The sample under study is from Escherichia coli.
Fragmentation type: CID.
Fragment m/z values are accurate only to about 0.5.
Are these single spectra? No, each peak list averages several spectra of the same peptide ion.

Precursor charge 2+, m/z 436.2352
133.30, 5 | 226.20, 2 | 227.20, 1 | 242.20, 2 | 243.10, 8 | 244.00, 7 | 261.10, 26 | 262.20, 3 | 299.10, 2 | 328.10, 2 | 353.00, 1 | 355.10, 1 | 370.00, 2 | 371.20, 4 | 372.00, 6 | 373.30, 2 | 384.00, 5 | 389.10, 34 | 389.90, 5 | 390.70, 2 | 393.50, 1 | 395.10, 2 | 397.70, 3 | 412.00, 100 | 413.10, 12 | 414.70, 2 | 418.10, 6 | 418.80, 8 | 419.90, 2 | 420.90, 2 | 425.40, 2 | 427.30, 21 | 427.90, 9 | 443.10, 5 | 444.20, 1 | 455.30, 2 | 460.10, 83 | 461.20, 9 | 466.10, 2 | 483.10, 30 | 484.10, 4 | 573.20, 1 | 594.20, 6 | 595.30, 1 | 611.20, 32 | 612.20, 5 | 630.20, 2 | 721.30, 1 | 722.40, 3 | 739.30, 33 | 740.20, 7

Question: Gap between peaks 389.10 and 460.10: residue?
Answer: The spacing of 71.00 matches alanine (A), whose residue mass is 71.04.

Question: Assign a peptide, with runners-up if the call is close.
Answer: LQGIAQQN
P(correct): 99%

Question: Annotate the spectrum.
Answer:
| m/z | ion |
|---|---|
| 242.20 | b2 |
| 243.10 | y2-H2O |
| 261.10 | y2 |
| 299.10 | b3 |
| 372.00 | y3-NH3 |
| 389.10 | y3 |
| 412.00 | b4 |
| 413.10 | b4 M+1 |
| 427.30 | precursor-H2O++ |
| 443.10 | y4-NH3 |
| 444.20 | y4-NH3 M+1 |
| 460.10 | y4 |
| 461.20 | y4 M+1 |
| 466.10 | b5-NH3 |
| 483.10 | b5 |
| 484.10 | b5 M+1 |
| 594.20 | b6-NH3 |
| 595.30 | b6-NH3 M+1 |
| 611.20 | b6 |
| 722.40 | b7-NH3 |
| 739.30 | b7 |
| 740.20 | b7 M+1 |